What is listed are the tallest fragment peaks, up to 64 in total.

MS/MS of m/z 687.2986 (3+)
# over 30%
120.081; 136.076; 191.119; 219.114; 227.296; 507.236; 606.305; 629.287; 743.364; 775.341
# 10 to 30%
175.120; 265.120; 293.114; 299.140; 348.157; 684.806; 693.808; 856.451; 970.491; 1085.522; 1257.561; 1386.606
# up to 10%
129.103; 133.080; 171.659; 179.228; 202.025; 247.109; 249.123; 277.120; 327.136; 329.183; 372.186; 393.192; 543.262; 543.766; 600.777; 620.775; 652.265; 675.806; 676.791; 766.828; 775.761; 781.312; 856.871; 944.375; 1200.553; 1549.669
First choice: AFEYYEGDDNLHVNSMR
Confidence: very strong, 99%
Elemental formula: C89H126N24O31S
Calculated monoisotopic mass: 2058.8742 Da
Precursor error: -0.1 ppm
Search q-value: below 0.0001
Order taken from the database: A1-F2, S15-M16
Peak assignments: 120.08 (F immonium), 136.08 (Y immonium), 175.12 (y_1), 191.12 (a_2), 219.11 (b_2), 249.12 (int. FE-28), 265.12 (int. EY-28), 277.12 (int. FE), 293.11 (int. EY), 299.14 (int. YY-28), 327.14 (int. YY), 348.16 (b_3), 372.19 (y_6(2+)), 393.19 (y_3), 507.24 (y_4), 543.26 (y_9(2+)), 543.77 (y_9(2+) iso1), 600.78 (y_10(2+)), 606.31 (y_5), 620.78 (y_11-17(2+)), 629.29 (y_11(2+)), 684.81 (y_12-18(2+)), 693.81 (y_12(2+)), 743.36 (y_6), 766.83 (y_13-17(2+)), 775.34 (y_13(2+)), 856.45 (y_7), 856.87 (y_14(2+)), 970.49 (y_8), 1085.52 (y_9), 1200.55 (y_10), 1257.56 (y_11), 1386.61 (y_12), 1549.67 (y_13)

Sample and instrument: Sample origin: Arabidopsis thaliana. Experimental condition: strain: Col-0; material: seedlings, 7-day-old; extract: streptavidin pull-down of biotinylated proteins, on-bead trypsin digest. Digestion protease: trypsin. Tandem mass spectra were obtained on Orbitrap Exploris 480 by means of HCD fragmentation.